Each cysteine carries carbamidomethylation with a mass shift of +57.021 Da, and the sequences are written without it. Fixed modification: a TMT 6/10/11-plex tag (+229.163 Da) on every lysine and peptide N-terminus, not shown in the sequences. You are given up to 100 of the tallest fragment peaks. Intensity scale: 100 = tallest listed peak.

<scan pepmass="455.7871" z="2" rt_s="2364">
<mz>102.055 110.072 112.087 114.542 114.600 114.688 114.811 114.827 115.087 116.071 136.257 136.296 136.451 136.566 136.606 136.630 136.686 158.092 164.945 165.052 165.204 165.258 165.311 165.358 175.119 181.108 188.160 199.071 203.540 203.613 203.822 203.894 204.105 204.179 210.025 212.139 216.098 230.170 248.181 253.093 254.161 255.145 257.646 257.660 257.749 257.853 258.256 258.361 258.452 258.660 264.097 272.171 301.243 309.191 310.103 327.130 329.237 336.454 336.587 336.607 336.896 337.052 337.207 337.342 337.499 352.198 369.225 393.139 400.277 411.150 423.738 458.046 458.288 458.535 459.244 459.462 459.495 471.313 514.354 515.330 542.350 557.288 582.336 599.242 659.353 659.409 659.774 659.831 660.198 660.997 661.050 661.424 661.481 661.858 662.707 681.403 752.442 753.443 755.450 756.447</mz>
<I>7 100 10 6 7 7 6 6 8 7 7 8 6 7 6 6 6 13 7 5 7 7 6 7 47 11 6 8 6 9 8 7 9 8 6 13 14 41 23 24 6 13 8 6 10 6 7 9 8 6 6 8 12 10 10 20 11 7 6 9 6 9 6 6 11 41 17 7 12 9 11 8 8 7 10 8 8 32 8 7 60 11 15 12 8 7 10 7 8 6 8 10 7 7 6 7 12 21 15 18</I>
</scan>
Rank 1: VAAAPPR
ID confidence: 99%
Close rivals: n/a
Modifications: only the fixed ones
Calculated mass: 909.5599 Da
Error: -0.3 ppm
Cleavages seen: 6 of 6
Protein match: Cdc42 effector protein 4 (Cdc42ep4, Q9JM96)
Protein positions: 324-330
Species: Mus musculus
Precursor neutral mass: 909.560 Da
Stretches of unproven order: none
Identified fragments: 112.09 imm(R-NH3); 158.09 y1-NH3+; 175.12 y1+; 230.17 cleaved tag; 254.16 y2-H2O+; 255.15 y2-NH3+; 272.17 y2+; 301.24 a1+; 329.24 b1+; 352.20 y3-NH3+; 369.23 y3+; 400.28 b2+; 471.31 b3+; 514.35 a4+; 542.35 b4+; 582.34 y6+

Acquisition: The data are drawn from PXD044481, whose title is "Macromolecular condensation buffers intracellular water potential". organism=Mus musculus. Recorded for this sample: material: primary lung fibroblasts; tmt channels: control, hypoosmotic, hyperosmotic, low temperature, high temperature (duplicates) mixed in one run. Protease for the digest: trypsin. Run on Q Exactive, fragmented with HCD.